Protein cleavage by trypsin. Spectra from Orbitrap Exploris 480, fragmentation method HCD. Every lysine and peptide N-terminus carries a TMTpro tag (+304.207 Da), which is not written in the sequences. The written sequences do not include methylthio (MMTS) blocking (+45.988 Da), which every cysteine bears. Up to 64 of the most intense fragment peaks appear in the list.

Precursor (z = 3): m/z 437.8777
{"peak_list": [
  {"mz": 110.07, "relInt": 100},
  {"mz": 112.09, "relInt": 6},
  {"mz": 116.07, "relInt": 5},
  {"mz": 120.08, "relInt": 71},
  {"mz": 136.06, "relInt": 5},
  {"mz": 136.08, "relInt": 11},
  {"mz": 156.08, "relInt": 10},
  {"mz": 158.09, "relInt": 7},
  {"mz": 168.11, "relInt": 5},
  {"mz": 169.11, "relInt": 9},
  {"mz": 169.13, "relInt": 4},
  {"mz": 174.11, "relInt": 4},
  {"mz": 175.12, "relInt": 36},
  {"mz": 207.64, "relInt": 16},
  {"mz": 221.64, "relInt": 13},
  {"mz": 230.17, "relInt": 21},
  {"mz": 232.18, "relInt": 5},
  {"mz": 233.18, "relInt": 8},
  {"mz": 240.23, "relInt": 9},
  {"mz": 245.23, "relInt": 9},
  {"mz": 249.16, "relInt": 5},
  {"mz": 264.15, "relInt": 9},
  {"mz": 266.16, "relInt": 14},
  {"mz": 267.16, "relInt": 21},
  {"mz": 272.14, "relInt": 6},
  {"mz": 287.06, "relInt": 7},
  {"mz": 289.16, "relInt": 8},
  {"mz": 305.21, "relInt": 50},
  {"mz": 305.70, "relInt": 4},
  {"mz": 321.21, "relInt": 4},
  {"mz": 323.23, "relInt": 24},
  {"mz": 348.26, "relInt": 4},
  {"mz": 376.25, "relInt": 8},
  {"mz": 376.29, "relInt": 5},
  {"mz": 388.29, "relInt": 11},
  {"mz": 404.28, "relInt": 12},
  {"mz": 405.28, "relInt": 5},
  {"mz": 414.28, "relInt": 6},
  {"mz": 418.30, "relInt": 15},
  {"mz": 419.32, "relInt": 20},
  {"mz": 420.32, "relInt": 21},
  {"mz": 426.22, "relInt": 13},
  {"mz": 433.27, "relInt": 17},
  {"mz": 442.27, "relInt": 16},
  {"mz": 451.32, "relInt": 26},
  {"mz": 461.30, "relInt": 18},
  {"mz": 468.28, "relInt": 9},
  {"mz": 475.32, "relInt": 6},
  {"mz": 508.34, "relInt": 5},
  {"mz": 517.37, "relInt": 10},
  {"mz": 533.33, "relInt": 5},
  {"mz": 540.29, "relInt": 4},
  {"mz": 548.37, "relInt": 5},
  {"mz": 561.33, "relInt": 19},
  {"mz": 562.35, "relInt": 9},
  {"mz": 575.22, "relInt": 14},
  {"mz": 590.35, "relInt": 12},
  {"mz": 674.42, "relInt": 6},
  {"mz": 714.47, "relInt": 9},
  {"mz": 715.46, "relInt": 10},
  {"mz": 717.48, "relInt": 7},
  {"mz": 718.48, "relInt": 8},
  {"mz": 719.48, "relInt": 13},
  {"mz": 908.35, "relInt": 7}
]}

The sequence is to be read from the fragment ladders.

Precursor record: m/z 437.8777 | charge 3+ | neutral mass 1310.611 Da.

From a start of water plus a proton (19.018), the y ions read from the C-terminal end:
y1 175.12: +156.10 = R
y2 289.16: +114.04 = N
y3 426.22: +137.06 = H
y4 575.22: +149.00 = C(+45.99)
y 908.35: +333.13 = tentatively F + W, or M(+15.99) + W, order unknown
How far from the last y ion to MH+? 403.27 = V with the terminal +304.21

b series, N-terminal end first, starting from the mass of a proton (1.007):
b1 404.28: +403.27 = V with the terminal +304.21
b2 461.30: +57.02 = G
b3 590.35: +129.05 = E

From b 590.35, y 575.22 and the neutral mass: 147.06 = F

The peptide that matches is VGEFCHNR, with a calculated mass of 1310.618 Da.

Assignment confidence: 99%
Peak annotations: 110.07 -> Imm-H; 112.09 -> Imm-R-NH3; 120.08 -> Imm-F; 158.09 -> y1-NH3; 175.12 -> y1; 272.14 -> y2-NH3; 289.16 -> y2; 305.21 -> tag ion; 376.29 -> a1; 404.28 -> b1; 426.22 -> y3; 461.30 -> b2; 562.35 -> a3; 575.22 -> y4; 590.35 -> b3; 908.35 -> y7